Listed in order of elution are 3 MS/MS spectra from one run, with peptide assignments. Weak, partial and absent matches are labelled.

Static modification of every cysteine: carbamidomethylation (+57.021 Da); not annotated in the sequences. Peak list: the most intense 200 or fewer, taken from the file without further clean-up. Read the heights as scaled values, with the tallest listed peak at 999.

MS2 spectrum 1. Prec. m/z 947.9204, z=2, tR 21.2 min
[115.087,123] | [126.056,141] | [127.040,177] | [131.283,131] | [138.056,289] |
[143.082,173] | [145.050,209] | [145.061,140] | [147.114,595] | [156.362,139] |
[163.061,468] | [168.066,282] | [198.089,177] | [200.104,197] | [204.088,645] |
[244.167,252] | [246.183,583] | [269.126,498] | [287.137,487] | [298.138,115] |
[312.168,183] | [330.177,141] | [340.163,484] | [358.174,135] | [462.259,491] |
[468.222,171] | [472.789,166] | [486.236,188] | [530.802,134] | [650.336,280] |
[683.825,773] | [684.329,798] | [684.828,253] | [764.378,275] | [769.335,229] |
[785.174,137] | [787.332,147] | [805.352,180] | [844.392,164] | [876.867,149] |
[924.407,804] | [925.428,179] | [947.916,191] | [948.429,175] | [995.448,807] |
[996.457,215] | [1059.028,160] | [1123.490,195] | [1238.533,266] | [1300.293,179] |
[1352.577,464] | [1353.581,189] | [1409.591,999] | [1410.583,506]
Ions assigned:
147.114: y_1 +K
246.183: y_2 +V
462.259: y_4 +SE
650.336: y_6 +ST
764.378: y_7 +N
924.407: y_8 +C
995.448: y_9 +A
1123.490: y_10 +Q
1238.533: y_11 +N[+0.9840]
1352.577: y_12 +N
1409.591: y_13 +G
769.335: y_14²⁺ +Q
876.867: y_17²⁺ +GSA
143.082: b_2 +AA
200.104: b_3 +G
287.137: b_4 +S
358.174: b_5 +A
486.236: b_6 +Q
269.126: b_4-H2O
340.163: b_5-H2O
468.222: b_6-H2O
115.087: a_2
330.177: a_5
947.916: p²⁺
145.061: internal GS
996.457: y_9 13C
1353.581: y_12 13C
1410.583: y_13 13C
Candidate: AAGSAQGNN[+0.9840]QACNSTSEVK
Match confidence: 80%
Next best: AAGSAQGNNQ[+0.9840]ACNSTSEVK (prob. 15%)
The fragments leave the site open.
Neutral mass: 1893.826 Da

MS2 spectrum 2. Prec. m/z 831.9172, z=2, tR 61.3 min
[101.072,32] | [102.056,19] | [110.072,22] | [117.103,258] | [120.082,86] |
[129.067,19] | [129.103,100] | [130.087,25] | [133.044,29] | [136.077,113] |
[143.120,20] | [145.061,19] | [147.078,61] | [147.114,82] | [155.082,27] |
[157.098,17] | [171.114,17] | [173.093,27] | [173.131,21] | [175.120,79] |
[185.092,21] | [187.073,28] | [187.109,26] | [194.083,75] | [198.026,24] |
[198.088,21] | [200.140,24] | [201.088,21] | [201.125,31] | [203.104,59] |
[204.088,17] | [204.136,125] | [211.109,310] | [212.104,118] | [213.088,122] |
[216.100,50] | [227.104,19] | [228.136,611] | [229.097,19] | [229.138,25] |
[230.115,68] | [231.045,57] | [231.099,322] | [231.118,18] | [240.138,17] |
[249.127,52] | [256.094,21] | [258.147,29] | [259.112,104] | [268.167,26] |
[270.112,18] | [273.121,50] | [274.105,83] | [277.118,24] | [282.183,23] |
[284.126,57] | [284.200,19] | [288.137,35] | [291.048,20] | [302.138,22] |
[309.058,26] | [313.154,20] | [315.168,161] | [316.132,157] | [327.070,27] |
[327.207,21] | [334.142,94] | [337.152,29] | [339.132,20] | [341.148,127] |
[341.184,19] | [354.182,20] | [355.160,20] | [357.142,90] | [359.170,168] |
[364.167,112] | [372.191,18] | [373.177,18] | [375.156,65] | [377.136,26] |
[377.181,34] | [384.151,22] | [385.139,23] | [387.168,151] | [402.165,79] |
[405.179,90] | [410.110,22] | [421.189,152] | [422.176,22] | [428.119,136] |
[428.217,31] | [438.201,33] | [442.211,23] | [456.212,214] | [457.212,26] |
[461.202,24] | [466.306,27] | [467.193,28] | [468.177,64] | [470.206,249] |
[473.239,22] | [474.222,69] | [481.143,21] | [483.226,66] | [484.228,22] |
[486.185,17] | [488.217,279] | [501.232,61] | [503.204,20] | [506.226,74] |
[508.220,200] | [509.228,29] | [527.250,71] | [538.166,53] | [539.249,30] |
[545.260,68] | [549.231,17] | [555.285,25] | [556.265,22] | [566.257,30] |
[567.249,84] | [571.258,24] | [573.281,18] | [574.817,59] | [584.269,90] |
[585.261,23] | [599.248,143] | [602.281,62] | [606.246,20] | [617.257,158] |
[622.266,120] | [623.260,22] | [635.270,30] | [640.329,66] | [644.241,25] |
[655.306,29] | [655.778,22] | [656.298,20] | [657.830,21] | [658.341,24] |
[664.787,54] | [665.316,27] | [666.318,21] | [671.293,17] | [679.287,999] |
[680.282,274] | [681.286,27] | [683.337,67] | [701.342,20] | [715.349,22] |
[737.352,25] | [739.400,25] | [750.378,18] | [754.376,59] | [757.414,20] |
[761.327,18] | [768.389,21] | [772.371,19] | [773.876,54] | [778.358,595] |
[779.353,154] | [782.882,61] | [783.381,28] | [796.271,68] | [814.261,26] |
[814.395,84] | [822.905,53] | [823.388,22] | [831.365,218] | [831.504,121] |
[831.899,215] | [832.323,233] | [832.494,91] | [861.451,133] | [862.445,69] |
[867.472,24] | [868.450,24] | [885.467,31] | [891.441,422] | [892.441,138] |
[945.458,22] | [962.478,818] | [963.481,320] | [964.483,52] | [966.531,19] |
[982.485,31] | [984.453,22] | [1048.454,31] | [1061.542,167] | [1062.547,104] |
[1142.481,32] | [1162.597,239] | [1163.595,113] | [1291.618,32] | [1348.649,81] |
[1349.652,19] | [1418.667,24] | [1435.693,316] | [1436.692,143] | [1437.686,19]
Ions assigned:
147.114: y_1 +K
204.136: y_2 +G
364.167: y_3 +C
421.189: y_4 +G
508.220: y_5 +S
622.266: y_6 +N
679.287: y_7 +G
778.358: y_8 +V
891.441: y_9 +L
962.478: y_10 +A
1061.542: y_11 +V
1162.597: y_12 +T
1348.649: y_14 +GQ[+0.9840]
1435.693: y_15 +S
228.136: b_2 +VQ
315.168: b_3 +S
372.191: b_4 +G
501.232: b_5 +Q[+0.9840]
602.281: b_6 +T
885.467: b_9 +VAL
129.103: y_1-H2O
130.087: y_1-NH3
187.109: y_2-NH3
761.327: y_8-NH3
945.458: y_10-NH3
1418.667: y_15-NH3
211.109: b_2-NH3
354.182: b_4-H2O
355.160: b_4-NH3
483.226: b_5-H2O
584.269: b_6-H2O
683.337: b_7-H2O
754.376: b_8-H2O
868.450: b_9-NH3
966.531: b_10-H2O
200.140: a_2
473.239: a_5
822.905: p-H2O²⁺
143.120: internal VA-CO
145.061: internal SG
157.098: internal VG
171.114: internal VA
173.131: internal TV-CO
187.073: internal GQ[+0.9840]
198.088: internal QS-H2O
201.125: internal TV
203.104: internal Q[+0.9840]T-CO
213.088: internal Q[+0.9840]T-H2O
216.100: internal QS
231.099: internal Q[+0.9840]T
256.094: internal SGQ[+0.9840]-H2O
273.121: internal QSG
274.105: internal SGQ[+0.9840]
284.200: internal VAL
375.156: internal SGQ[+0.9840]T
402.165: internal QSGQ[+0.9840]
101.072: immonium Q
133.044: immonium C(cam)
229.138: b_2 13C
484.228: b_5-H2O 13C
509.228: y_5 13C
892.441: y_9 13C
963.481: y_10 13C
964.483: y_10 13C2
1062.547: y_11 13C
1163.595: y_12 13C
1349.652: y_14 13C
1436.692: y_15 13C
1437.686: y_15 13C2
Candidate: VQSGQ[+0.9840]TVALVGNSGCGK
Match confidence: 99%
Mass error: +9.4 ppm; Neutral mass: 1661.820 Da

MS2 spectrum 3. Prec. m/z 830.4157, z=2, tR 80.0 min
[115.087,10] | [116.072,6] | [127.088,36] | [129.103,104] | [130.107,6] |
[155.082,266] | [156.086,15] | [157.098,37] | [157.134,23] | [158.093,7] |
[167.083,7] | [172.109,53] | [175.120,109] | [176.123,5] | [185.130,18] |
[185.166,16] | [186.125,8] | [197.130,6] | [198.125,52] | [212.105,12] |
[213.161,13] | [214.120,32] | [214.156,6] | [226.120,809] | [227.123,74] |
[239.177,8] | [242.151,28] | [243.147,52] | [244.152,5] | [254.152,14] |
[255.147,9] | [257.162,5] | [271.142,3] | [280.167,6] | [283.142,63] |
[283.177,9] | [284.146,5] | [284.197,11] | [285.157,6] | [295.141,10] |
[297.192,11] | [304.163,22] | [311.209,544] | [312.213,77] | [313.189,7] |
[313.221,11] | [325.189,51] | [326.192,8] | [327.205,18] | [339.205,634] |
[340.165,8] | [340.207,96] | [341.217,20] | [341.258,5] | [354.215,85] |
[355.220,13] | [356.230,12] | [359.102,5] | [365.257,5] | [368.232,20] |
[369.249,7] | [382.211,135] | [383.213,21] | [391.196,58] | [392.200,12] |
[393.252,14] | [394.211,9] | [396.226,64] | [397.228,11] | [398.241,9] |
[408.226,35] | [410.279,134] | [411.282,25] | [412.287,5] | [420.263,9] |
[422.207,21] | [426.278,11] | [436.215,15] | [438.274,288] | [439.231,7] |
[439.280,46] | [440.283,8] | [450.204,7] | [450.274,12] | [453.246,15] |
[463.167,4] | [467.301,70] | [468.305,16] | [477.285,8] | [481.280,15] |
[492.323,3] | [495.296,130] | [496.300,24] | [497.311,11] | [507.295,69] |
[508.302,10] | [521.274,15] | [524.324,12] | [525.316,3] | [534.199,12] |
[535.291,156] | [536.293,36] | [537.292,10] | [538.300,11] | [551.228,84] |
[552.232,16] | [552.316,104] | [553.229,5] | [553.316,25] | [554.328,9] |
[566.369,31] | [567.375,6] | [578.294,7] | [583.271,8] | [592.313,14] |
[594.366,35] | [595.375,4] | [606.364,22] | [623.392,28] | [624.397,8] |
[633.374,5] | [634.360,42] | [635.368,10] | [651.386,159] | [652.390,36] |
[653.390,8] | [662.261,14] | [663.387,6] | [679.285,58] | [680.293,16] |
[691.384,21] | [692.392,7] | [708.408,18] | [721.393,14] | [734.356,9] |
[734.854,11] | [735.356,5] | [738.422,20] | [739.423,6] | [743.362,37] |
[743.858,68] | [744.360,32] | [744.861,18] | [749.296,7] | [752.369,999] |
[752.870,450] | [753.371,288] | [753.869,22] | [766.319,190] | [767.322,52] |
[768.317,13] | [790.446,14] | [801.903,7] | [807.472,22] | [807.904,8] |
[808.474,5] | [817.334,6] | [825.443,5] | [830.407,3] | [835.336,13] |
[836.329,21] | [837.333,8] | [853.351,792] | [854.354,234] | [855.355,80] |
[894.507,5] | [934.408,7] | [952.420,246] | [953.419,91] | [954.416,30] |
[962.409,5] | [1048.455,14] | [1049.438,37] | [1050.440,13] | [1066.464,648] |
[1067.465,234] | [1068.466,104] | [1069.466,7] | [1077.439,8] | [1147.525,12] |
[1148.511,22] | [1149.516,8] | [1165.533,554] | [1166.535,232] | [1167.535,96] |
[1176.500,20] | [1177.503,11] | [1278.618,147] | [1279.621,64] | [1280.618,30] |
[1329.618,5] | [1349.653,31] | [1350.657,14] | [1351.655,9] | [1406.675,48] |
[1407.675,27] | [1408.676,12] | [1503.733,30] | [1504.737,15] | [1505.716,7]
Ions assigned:
175.120: y_1 +R
304.163: y_2 +Q[+0.9840]
391.196: y_3 +S
551.228: y_4 +C
679.285: y_5 +Q
766.319: y_6 +S
853.351: y_7 +S
952.420: y_8 +V
1066.464: y_9 +N
1165.533: y_10 +V
583.271: y_10²⁺
1278.618: y_11 +I
1349.653: y_12 +A
1406.675: y_13 +G
1503.733: y_14 +P
752.369: y_14²⁺
801.903: y_15²⁺ +V
157.098: b_2 +GV
254.152: b_3 +P
382.211: b_5 +GA
495.296: b_6 +I
594.366: b_7 +V
708.408: b_8 +N
807.472: b_9 +V
894.507: b_10 +S
158.093: y_1-NH3
534.199: y_4-NH3
662.261: y_5-NH3
749.296: y_6-NH3
835.336: y_7-H2O
836.329: y_7-NH3
934.408: y_8-H2O
1048.455: y_9-H2O
1049.438: y_9-NH3
1147.525: y_10-H2O
1148.511: y_10-NH3
743.362: y_14-H2O²⁺
743.858: y_14-NH3²⁺
477.285: b_6-H2O
691.384: b_8-NH3
790.446: b_9-NH3
129.103: a_2
354.215: a_5
467.301: a_6
566.369: a_7
127.088: internal PG-CO
155.082: internal PG
157.134: internal AI-CO
185.130: internal AI
185.166: internal IV-CO
186.125: internal VN-CO
197.130: internal VP
213.161: internal IV
214.120: internal VN
226.120: internal PGA
242.151: internal GAI
284.197: internal AIV
313.189: internal VNV
325.189: internal VPGA
327.205: internal IVN
339.205: internal PGAI
398.241: internal AIVN
438.274: internal PGAIV
552.316: internal PGAIVN
130.107: a_2 13C
156.086: internal PG 13C
176.123: y_1 13C
227.123: internal PGA 13C
326.192: internal VPGA 13C
340.207: internal PGAI 13C
355.220: a_5 13C
383.213: b_5 13C
392.200: y_3 13C
439.280: internal PGAIV 13C
440.283: internal PGAIV 13C2
468.305: a_6 13C
496.300: b_6 13C
552.232: y_4 13C
553.229: y_4 13C2
553.316: internal PGAIVN 13C
567.375: a_7 13C
595.375: b_7 13C
680.293: y_5 13C
692.392: b_8-NH3 13C
744.360: y_14-NH3²⁺ 13C
744.861: y_14-NH3²⁺ 13C2
752.870: y_14²⁺ 13C
753.371: y_14²⁺ 13C2
753.869: y_14²⁺ 13C3
767.322: y_6 13C
808.474: b_9 13C
837.333: y_7-NH3 13C
854.354: y_7 13C
855.355: y_7 13C2
953.419: y_8 13C
954.416: y_8 13C2
1050.440: y_9-NH3 13C
1067.465: y_9 13C
1068.466: y_9 13C2
1069.466: y_9 13C3
1149.516: y_10-NH3 13C
1166.535: y_10 13C
1167.535: y_10 13C2
1279.621: y_11 13C
1280.618: y_11 13C2
1350.657: y_12 13C
1351.655: y_12 13C2
1407.675: y_13 13C
1408.676: y_13 13C2
1504.737: y_14 13C
Candidate: GVPGAIVNVSSQCSQ[+0.9840]R
Match confidence: 99%
Mass error: +7.4 ppm; Neutral mass: 1658.817 Da

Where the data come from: Organism(s): Homo sapiens. Sample conditions: method: Q Exactive, LC-MS/MS. Digestion was done with trypsin. These are HCD spectra.